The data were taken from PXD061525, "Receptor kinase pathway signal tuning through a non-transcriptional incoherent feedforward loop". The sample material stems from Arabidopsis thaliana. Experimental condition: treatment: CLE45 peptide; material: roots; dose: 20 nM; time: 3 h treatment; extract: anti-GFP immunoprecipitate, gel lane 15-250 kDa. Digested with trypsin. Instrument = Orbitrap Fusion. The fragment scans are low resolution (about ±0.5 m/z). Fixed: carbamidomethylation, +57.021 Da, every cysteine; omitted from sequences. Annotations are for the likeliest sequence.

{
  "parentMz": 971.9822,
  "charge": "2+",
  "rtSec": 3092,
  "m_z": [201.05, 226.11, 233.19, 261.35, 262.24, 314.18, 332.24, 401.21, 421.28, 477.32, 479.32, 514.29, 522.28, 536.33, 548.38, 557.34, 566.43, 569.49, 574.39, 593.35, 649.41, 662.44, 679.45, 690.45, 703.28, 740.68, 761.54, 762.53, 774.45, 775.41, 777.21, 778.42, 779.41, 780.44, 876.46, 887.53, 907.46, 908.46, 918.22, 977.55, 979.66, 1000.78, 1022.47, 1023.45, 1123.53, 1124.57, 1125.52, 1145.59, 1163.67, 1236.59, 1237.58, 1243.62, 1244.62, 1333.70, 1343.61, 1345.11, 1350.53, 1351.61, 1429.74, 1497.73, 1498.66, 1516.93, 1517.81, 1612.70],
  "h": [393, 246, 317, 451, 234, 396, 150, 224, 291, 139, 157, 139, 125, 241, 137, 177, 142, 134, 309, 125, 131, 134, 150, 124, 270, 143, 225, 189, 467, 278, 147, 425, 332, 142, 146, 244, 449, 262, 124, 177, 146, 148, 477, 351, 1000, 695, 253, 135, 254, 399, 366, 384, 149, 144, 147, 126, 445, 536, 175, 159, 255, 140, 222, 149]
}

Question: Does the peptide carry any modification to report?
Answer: No reportable modification.

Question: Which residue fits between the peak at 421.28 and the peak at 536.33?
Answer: Here the gap is 115.05, a match for aspartate (D) with its residue mass of 115.03.

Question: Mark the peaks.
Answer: y3 = 421.28 | y4 = 536.33 | y5 = 649.41 | y6 = 778.42 | y7 = 907.46 | y8 = 1022.47 | y9 = 1123.53 | y10 = 1236.59 | y11 = 1350.53 | y12 = 1497.73 | b2 = 261.35 | b3 = 332.24 | b5 = 593.35 | y11-17 = 1333.70 | b3-18 = 314.18 | b6-17 = 690.45 | a2 = 233.19 | a6 = 679.45 | y7 13C = 908.46 | y8 13C = 1023.45 | y9 13C = 1124.57 | y10 13C = 1237.58

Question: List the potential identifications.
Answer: FLANFNLTDEEIDFVR
How sure: very high

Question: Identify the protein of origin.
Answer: Nicotinate phosphoribosyltransferase 1 (NAPRT1, Q8RWM2), residues 78 to 93; number of other genes with the same peptide: 1.

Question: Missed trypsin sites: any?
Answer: Missed sites: 0.

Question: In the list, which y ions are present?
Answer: y3, y4, y5, y6, y7, y8, y9, y10, y11 and y12.